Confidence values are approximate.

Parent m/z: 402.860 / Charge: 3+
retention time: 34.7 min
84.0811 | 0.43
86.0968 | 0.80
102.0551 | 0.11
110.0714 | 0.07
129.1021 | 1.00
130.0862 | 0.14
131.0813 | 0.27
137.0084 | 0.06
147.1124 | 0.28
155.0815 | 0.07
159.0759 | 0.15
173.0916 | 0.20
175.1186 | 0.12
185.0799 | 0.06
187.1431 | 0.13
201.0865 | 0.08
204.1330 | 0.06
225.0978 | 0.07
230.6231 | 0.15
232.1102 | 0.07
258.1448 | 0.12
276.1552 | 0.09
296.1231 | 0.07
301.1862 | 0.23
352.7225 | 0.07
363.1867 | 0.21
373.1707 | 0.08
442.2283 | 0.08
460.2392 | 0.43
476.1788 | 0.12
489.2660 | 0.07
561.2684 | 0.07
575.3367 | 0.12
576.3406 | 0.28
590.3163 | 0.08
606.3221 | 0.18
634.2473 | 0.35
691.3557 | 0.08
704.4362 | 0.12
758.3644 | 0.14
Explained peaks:
| m/z | ion |
|---|---|
| 147.1124 | y1 +K |
| 276.1552 | y2 +E |
| 363.1867 | y3 +S |
| 460.2392 | y4 +P |
| 230.6231 | y4^2 |
| 159.0759 | b2 +SA |
| 634.2473 | b6 |
| 129.1021 | y1-H2O |
| 130.0862 | y1-NH3 |
| 258.1448 | y2-H2O |
| 173.0916 | y3-H2O^2 |
| 442.2283 | y4-H2O |
| 131.0813 | a2 |
| 232.1102 | internal-CK |
| 373.1707 | internal-KED |
| 476.1788 | internal-CKED |
| 84.0811 | immonium K-NH3 |
| 86.0968 | immonium L/I |
| 102.0551 | immonium E |
Top candidate: SACKEDIPSEK
Est. probability: 0.99
PTMs: none; Formula: C49H83N13O20S; Calculated mass: 1205.5598 Da; Cleavages seen: 6 of 10; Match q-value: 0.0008; Observed mass: 1205.558 Da

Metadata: The study's record names Macaca mulatta and Rattus norvegicus. Recorded for this sample: material: dorsolateral prefrontal cortex; time: 7 years of age; age group: young; extract: heat-stable fraction, total lysate (unenriched). The sample was digested using trypsin. Spectra were acquired on Q Exactive.